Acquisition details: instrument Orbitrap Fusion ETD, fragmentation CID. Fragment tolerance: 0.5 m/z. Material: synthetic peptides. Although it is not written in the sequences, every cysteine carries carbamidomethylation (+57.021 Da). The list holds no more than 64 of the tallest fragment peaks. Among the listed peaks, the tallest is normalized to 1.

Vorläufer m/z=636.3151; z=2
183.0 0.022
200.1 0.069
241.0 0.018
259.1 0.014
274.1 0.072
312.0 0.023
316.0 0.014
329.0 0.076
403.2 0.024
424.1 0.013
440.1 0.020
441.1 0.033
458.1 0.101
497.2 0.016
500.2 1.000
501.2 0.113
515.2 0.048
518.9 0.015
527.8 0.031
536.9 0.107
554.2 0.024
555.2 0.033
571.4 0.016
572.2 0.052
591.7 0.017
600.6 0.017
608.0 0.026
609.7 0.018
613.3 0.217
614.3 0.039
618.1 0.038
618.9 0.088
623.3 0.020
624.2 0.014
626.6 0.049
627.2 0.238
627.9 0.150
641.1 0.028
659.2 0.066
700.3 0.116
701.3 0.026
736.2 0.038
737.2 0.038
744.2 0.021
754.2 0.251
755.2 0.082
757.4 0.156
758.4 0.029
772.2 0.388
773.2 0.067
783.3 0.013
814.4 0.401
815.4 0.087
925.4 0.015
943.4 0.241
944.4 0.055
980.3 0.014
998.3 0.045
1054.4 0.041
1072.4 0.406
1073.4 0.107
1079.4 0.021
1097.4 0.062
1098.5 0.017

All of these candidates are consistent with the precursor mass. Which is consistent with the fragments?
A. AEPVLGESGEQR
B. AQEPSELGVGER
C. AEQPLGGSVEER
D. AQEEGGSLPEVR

AQEEGGSLPEVR (D).

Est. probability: 99%
Interpreted peaks:
y2: 274.1
y3: 403.2
y4: 500.2
y5: 613.3
y6: 700.3
y7: 757.4
y8: 814.4
y9: 943.4
y10: 1072.4
y10(2+): 536.9
b2: 200.1
b3: 329.0
b4: 458.1
b5: 515.2
b6: 572.2
b7: 659.2
b8: 772.2
b10: 998.3
b11: 1097.4
y9-H2O: 925.4
y10-H2O: 1054.4
b2-NH3: 183.0
b3-NH3: 312.0
b4-H2O: 440.1
b4-NH3: 441.1
b6-H2O: 554.2
b6-NH3: 555.2
b7-H2O: 641.1
b8-H2O: 754.2
b10-H2O: 980.3
b11-H2O: 1079.4
parent-H2O(2+): 627.2
y4+i: 501.2
y5+i: 614.3
y6+i: 701.3
y7+i: 758.4
b8+i: 773.2
y8+i: 815.4
y9+i: 944.4
y10+i: 1073.4
b11+i: 1098.5